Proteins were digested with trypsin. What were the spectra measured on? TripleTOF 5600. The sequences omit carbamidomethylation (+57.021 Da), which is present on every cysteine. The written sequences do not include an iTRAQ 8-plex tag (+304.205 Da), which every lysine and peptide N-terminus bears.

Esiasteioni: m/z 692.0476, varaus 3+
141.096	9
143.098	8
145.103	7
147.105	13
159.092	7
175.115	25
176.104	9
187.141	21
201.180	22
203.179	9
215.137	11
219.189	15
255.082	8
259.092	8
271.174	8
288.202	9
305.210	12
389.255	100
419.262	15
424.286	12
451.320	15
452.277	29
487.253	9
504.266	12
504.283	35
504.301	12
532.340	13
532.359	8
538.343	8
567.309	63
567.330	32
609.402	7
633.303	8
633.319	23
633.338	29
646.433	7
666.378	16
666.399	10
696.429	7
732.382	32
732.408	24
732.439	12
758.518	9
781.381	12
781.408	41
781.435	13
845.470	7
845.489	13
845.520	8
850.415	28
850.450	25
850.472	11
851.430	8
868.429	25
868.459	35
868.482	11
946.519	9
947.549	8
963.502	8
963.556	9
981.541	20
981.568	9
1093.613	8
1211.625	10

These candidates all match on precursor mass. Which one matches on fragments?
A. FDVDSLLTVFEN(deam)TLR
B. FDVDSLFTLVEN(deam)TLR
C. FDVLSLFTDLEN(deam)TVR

B, i.e. FDVDSLFTLVEN(deam)TLR.

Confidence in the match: firm
Fragment annotation: 288.202 is y2, 389.255 is y3, 504.283 is y4, 633.319 is y5, 732.382 is y6, 845.470 is y7, 946.519 is y8, 452.277 is b1, 567.309 is b2, 666.378 is b3, 781.408 is b4, 868.429 is b5, 271.174 is y2-17, 487.253 is y4-17, 850.415 is b5-18, 963.502 is b6-18, 1211.625 is b8-18, 424.286 is a1, 215.137 is internal TL, 305.210 is intact tag